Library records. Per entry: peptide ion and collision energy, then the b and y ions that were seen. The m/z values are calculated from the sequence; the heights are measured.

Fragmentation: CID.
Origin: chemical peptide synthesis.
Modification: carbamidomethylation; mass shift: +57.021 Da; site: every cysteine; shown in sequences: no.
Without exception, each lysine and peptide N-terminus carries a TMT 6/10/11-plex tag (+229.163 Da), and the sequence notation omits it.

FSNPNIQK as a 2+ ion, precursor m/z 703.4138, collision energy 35
• 828.514 — 999 y5+
• 578.314 — 579 b3+
• 1029.589 — 350 y7+
• 1030.552 — 340 b7+
• 504.334 — 290 y2+
• 376.276 — 240 y1+
• 377.239 — 240 b1+
• 464.271 — 190 b2+
• 902.493 — 190 b6+
• 942.557 — 180 y6+
• 789.409 — 160 b5+
• 617.418 — 130 y3+
• 731.461 — 70 y4+
• 675.366 — 60 b4+
• 414.761 — 20 y5++
• 515.298 — 10 y7++

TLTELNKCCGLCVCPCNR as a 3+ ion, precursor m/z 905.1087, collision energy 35
• 874.976 — 999 b11++
• 1084.540 — 708 b14++
• 954.991 — 645 b12++
• 1135.481 — 645 y9+
• 1020.467 — 562 y14++
• 1004.525 — 520 b13++
• 1192.054 — 520 y17++
• 546.245 — 479 y4+
• 965.375 — 437 y7+
• 1270.104 — 437 b17++
• 818.434 — 416 b10++
• 706.276 — 395 y5+
• 674.392 — 375 b4+
• 805.344 — 333 y6+
• 789.923 — 270 b9++
• 963.925 — 270 y13++
• 629.892 — 229 b7++
• 709.908 — 229 b8++
• 787.476 — 229 b5+
• 444.302 — 208 b2+
• 331.218 — 166 b1+
• 545.350 — 166 b3+
• 1295.511 — 146 y10+
• 1455.542 — 125 y11+
• 1078.459 — 83 y8+
• 1213.082 — 83 b16++
• 728.275 — 62 y11++
• 1258.777 — 62 b7+
• 648.259 — 42 y10++
• 1418.808 — 42 b8+
• 449.193 — 21 y3+
• 568.244 — 21 y9++
• 1635.860 — 21 b10+

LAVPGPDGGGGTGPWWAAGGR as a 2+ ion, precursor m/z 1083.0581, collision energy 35
• 1652.756 — 999 y18+
• 513.360 — 579 b3+
• 1286.603 — 529 y14+
• 414.291 — 360 b2+
• 1050.578 — 300 b10+
• 879.514 — 290 b7+
• 826.882 — 270 y18++
• 343.254 — 120 b1+
• 1751.825 — 70 y19+
• 900.448 — 50 y8+
• 1822.862 — 50 y20+
• 876.416 — 40 y19++
• 957.469 — 40 y9+
• 1058.517 — 40 y10+
• 1172.560 — 40 y12+
• 1498.682 — 40 y16+
• 1555.704 — 40 y17+
• 617.315 — 30 y6+
• 667.434 — 30 b5+
• 1229.581 — 30 y13+
• 1734.880 — 30 b16+
• 1805.917 — 30 b17+
• 360.199 — 20 y4+
• 431.236 — 20 y5+
• 749.845 — 20 y16++
• 778.355 — 20 y17++
• 993.557 — 20 b9+
• 1115.538 — 20 y11+
• 1208.647 — 20 b12+
• 1401.629 — 20 y15+
• 1548.801 — 20 b15+
• 1990.997 — 20 b20+
• 529.762 — 10 y10++
• 764.487 — 10 b6+
• 911.935 — 10 y20++
• 1107.600 — 10 b11+
• 1265.669 — 10 b13+
• 1362.721 — 10 b14+

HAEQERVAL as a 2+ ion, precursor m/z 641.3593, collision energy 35
• 490.759 — 999 b6++
• 915.489 — 866 y8+
• 575.812 — 833 b8++
• 567.309 — 599 b3+
• 715.410 — 433 y6+
• 458.309 — 411 y4+
• 824.410 — 400 b5+
• 540.293 — 366 b7++
• 367.229 — 344 b1+
• 229.658 — 244 y4++
• 844.452 — 233 y7+
• 412.709 — 178 b5++
• 438.266 — 178 b2+
• 695.367 — 166 b4+
• 587.351 — 100 y5+
• 348.187 — 55 b4++

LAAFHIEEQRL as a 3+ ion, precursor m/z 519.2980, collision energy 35
• 632.397 — 999 b4+
• 674.347 — 879 y5+
• 385.232 — 849 b5++
• 787.431 — 609 y6+
• 570.816 — 340 b8++
• 485.328 — 280 b3+
• 416.262 — 230 y3+
• 506.295 — 220 b7++
• 441.774 — 190 b6++
• 545.304 — 190 y4+
• 462.749 — 150 y7++
• 769.456 — 150 b5+
• 634.845 — 80 b9++
• 571.801 — 40 y9++
• 394.219 — 30 y6++
• 414.291 — 30 b2+
• 924.490 — 30 y7+
• 343.254 — 20 b1+
• 536.283 — 20 y8++
• 607.320 — 20 y10++
• 288.203 — 10 y2+
• 882.540 — 10 b6+

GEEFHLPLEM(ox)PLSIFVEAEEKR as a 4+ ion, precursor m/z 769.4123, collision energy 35
• 711.720 — 999 y16+++
• 1067.077 — 729 y16++
• 415.206 — 390 b5++
• 823.969 — 330 y12++
• 942.488 — 300 b6+
• 471.748 — 240 b6++
• 692.345 — 190 b4+
• 749.415 — 160 y17+++
• 829.404 — 140 b5+
• 545.277 — 120 b3+
• 641.337 — 110 b9++
• 962.008 — 90 y14++
• 714.855 — 80 b10++
• 576.816 — 70 b8++
• 897.487 — 70 y13++
• 930.152 — 70 y21+++
• 844.124 — 50 y19+++
• 416.234 — 40 b2+
• 679.369 — 40 y15+++
• 718.901 — 40 y10++
• 1018.550 — 40 y15++
• 618.843 — 30 y8++
• 967.510 — 30 b21+++
• 431.253 — 20 y5++
• 520.274 — 20 b7++
• 675.385 — 20 y9++
• 861.499 — 20 y5+
• 1123.619 — 20 y17++
• 266.692 — 10 y2++
• 532.377 — 10 y2+
• 598.660 — 10 y13+++
• 661.419 — 10 y3+
• 775.443 — 10 y11++
• 795.101 — 10 y18+++
• 1107.571 — 10 b17++

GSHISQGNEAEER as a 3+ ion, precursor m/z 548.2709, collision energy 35
• 511.283 — 999 b3+
• 804.348 — 450 y7+
• 356.203 — 390 b5++
• 670.326 — 340 b11++
• 1019.439 — 330 y9+
• 304.162 — 290 y2+
• 624.367 — 260 b4+
• 312.687 — 220 b4++
• 570.286 — 220 b9++
• 448.743 — 210 b7++
• 420.232 — 200 b6++
• 504.241 — 200 y4+
• 510.223 — 180 y9++
• 932.407 — 160 y8+
• 256.145 — 140 b3++
• 505.764 — 140 b8++
• 747.327 — 130 y6+
• 605.804 — 120 b10++
• 633.284 — 100 y5+
• 711.399 — 90 b5+
• 734.847 — 90 b12++
• 433.204 — 80 y3+
• 466.707 — 80 y8++
• 566.765 — 70 y10++
• 175.119 — 50 y1+
• 374.224 — 50 b2+
• 287.192 — 30 b1+
• 635.295 — 20 y11++
• 839.457 — 10 b6+

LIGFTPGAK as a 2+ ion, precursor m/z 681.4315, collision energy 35
• 601.387 — 999 y4+
• 906.525 — 609 y7+
• 761.476 — 559 b5+
• 1019.609 — 480 y8+
• 343.254 — 410 b1+
• 456.338 — 330 b2+
• 660.428 — 310 b4+
• 702.435 — 290 y5+
• 513.360 — 200 b3+
• 849.503 — 130 y6+
• 376.276 — 120 y1+
• 986.587 — 80 b8+
• 447.313 — 50 y2+
• 504.334 — 50 y3+
• 915.550 — 30 b7+

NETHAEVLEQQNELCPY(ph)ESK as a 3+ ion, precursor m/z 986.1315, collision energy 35
• 932.433 — 999 y5+
• 1012.981 — 380 b15++
• 876.424 — 370 b13++
• 1092.463 — 190 y6+
• 1205.547 — 100 y7+
• 1123.594 — 90 b8+
• 911.442 — 80 b6+
• 1010.510 — 80 b7+
• 1252.637 — 80 b9+
• 811.902 — 70 b12++
• 754.881 — 60 b11++
• 626.822 — 50 b9++
• 376.276 — 40 y1+
• 456.225 — 40 b6++
• 463.308 — 40 y2+
• 466.720 — 40 y5++
• 505.759 — 40 b7++
• 835.380 — 40 y4+
• 1448.633 — 40 y9+
• 546.735 — 30 y6++
• 562.301 — 30 b8++
• 574.303 — 30 b3+
• 690.852 — 30 b10++
• 711.362 — 30 b4+
• 782.399 — 30 b5+
• 852.879 — 30 y11++
• 973.942 — 30 y13++
• 1247.543 — 30 b18++
• 1380.696 — 30 b10+
• 473.256 — 20 b2+
• 592.350 — 20 y3+
• 788.849 — 20 y10++
• 917.400 — 20 y12++
• 1242.569 — 20 y18++
• 1508.754 — 20 b11+
• 356.185 — 10 b4++
• 667.799 — 10 y8++
• 724.820 — 10 y9++
• 1023.476 — 10 y14++
• 1183.022 — 10 b17++
• 1192.046 — 10 y17++
• 1291.059 — 10 b19++
• 1334.590 — 10 y8+

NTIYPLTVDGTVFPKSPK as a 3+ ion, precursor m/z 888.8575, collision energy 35
• 1014.671 — 999 y5+
• 721.408 — 869 b4+
• 709.942 — 689 y9++
• 507.839 — 669 y5++
• 972.582 — 559 y14++
• 1161.740 — 519 y6+
• 1246.688 — 460 b9+
• 1054.114 — 440 y15++
• 581.373 — 420 y6++
• 558.345 — 410 b3+
• 473.328 — 260 y2+
• 867.514 — 250 y12++
• 931.545 — 180 b6+
• 1053.106 — 170 b15++
• 445.261 — 150 b2+
• 1032.593 — 150 b7+
• 1096.622 — 140 b16++
• 560.361 — 130 y3+
• 376.276 — 120 y1+
• 767.456 — 110 y10++
• 816.990 — 100 y11++
• 1110.656 — 90 y16++
• 344.213 — 80 b1+
• 1161.180 — 80 y17++
• 1260.808 — 80 y7+
• 630.908 — 70 y7++
• 917.618 — 70 y4+
• 1131.661 — 70 b8+
• 1503.826 — 70 b12+
• 1650.894 — 70 b13+
• 1418.877 — 60 y9+
• 1404.757 — 50 b11+
• 1533.904 — 50 y10+
• 681.431 — 40 y8++
• 818.461 — 40 b5+
• 1361.856 — 40 y8+
• 924.056 — 30 y13++
• 1145.148 — 30 b17++
• 459.313 — 20 y4++
• 1303.710 — 20 b10+
• 1632.973 — 20 y11+

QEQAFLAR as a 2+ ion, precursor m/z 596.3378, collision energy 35
• 834.447 — 999 y7+
• 487.271 — 410 b2+
• 686.367 — 410 b4+
• 358.229 — 300 b1+
• 833.435 — 300 b5+
• 946.520 — 270 b6+
• 705.404 — 230 y6+
• 359.240 — 170 y3+
• 577.346 — 170 y5+
• 1017.557 — 170 b7+
• 615.330 — 160 b3+
• 175.119 — 140 y1+
• 417.727 — 100 y7++
• 506.309 — 100 y4+
• 246.156 — 40 y2+
• 253.658 — 20 y4++

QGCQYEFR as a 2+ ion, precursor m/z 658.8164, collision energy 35
• 995.445 — 999 b6+
• 959.404 — 529 y7+
• 703.339 — 450 b4+
• 322.187 — 430 y2+
• 866.403 — 290 b5+
• 1142.514 — 260 b7+
• 358.229 — 200 b1+
• 575.281 — 160 b3+
• 614.293 — 120 y4+
• 415.250 — 80 b2+
• 902.383 — 70 y6+
• 742.352 — 60 y5+
• 451.230 — 40 y3+

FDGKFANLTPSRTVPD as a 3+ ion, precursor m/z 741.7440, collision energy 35
• 866.483 — 999 y14++
• 619.850 — 602 b7++
• 997.067 — 520 b14++
• 492.266 — 493 b2+
• 726.916 — 493 b9++
• 676.392 — 465 b8++
• 771.400 — 383 y7+
• 659.344 — 219 y12++
• 872.447 — 192 y8+
• 527.310 — 178 b5++
• 562.829 — 178 b6++
• 674.347 — 137 y6+
• 1099.574 — 137 y10+
• 947.533 — 123 b13++
• 493.269 — 110 y9++
• 985.531 — 110 y9+
• 231.098 — 96 y2+
• 453.776 — 96 b4++
• 923.997 — 96 y15++
• 549.287 — 68 b3+
• 377.239 — 55 b1+
• 818.959 — 55 b11++
• 897.009 — 55 b12++
• 1170.611 — 55 y11+
• 587.315 — 41 y5+
• 775.443 — 27 b10++
• 837.972 — 27 y13++
• 906.545 — 27 b4+
• 1317.680 — 27 y12+
• 1452.825 — 27 b9+
• 330.166 — 14 y3+
• 386.203 — 14 y7++
• 1053.613 — 14 b5+